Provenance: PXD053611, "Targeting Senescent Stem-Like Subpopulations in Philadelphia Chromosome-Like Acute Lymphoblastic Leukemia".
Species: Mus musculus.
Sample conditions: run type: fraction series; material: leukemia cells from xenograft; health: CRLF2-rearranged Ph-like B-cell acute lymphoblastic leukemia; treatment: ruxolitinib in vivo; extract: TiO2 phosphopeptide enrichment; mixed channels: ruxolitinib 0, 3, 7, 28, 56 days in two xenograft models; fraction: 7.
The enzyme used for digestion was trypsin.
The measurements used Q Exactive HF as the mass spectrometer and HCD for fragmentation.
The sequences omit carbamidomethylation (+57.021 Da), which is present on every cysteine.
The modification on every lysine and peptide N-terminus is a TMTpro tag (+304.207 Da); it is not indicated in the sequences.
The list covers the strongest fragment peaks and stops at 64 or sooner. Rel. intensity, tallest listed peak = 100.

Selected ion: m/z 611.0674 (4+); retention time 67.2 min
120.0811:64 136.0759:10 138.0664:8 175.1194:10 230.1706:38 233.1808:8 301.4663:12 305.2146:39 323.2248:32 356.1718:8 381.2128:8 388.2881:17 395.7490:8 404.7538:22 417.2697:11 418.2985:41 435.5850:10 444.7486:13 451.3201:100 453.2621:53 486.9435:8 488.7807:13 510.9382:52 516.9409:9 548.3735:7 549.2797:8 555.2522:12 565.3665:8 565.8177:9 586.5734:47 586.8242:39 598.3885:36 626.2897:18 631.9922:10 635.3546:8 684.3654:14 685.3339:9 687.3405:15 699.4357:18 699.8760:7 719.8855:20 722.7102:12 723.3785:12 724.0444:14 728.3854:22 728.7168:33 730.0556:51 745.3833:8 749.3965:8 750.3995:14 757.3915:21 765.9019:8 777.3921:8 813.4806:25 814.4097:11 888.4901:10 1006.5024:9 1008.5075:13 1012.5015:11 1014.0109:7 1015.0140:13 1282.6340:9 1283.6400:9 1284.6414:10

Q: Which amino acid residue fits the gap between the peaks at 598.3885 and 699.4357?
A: Spacing 101.0472 -> threonine (T), residue mass 101.0477.

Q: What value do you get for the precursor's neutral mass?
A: Multiplying (m/z − 1.00728) by 4 gives a neutral mass of 2440.240 Da.

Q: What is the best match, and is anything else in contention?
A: {"LFS[Phospho]RDAPGREDNTFK": "firm, 99%"}

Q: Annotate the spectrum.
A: 451.3201 (y1), 598.3885 (y2), 699.4357 (y3), 813.4806 (y4), 684.3654 (y9^2), 719.8855 (y10^2), 777.3921 (y11^2), 418.2985 (b1), 565.3665 (b2), 395.7490 (b4-H3PO4^2), 453.2621 (b5-H3PO4^2), 488.7807 (b6-H3PO4^2), 565.8177 (b8-H3PO4^2), 765.9019 (b11-H3PO4^2), 586.5734 (precursor-H3PO4^4), 555.2522 (int. PGRED), 120.0811 (immonium F), 305.2146 (intact tag), 586.8242 (precursor-H3PO4^4 M+1)

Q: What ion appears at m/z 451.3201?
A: Ion: y1. m/z: 451.3201. Corresponds to the last residue (K), charge 1+.

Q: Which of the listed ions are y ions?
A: y1, y2, y3, y4, y9, y10 and y11.